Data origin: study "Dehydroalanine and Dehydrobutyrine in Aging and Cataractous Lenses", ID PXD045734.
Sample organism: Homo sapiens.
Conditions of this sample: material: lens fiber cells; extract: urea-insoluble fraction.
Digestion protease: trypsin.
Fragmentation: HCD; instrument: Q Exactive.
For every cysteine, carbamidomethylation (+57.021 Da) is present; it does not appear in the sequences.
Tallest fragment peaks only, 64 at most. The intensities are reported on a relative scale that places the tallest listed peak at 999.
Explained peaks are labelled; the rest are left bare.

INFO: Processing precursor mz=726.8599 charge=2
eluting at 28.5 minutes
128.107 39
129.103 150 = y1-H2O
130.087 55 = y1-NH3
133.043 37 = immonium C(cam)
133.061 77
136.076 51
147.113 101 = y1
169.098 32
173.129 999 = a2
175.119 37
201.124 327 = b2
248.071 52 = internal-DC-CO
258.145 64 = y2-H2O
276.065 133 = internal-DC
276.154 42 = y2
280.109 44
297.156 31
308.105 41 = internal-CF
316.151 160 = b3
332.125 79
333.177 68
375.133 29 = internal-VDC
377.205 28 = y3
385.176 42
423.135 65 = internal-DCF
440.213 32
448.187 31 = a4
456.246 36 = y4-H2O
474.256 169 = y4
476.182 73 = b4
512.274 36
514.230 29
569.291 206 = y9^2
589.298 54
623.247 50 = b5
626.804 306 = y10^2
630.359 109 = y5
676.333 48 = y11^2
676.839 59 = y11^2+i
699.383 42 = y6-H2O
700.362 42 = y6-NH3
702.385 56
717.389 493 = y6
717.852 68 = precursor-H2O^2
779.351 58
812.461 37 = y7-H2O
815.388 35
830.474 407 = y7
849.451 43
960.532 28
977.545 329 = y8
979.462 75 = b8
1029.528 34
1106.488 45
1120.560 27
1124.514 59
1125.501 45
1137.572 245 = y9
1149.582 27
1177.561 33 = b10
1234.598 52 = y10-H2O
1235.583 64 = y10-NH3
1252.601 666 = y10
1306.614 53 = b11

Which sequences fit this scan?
{"TVDCFISRPTEK": "99%"}

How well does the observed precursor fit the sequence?
Computed m/z 726.8612, giving -1.8 ppm error.

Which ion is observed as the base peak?
The m/z 173.129 peak is a2, meaning the first 2 residues (TV), charge 1+, minus CO.

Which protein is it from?
Gap junction alpha-3 protein (GJA3, Q9Y6H8), residues 189 to 200.

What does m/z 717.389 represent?
The peak at m/z 717.389 is y6: the last 6 residues (SRPTEK), charge 1+.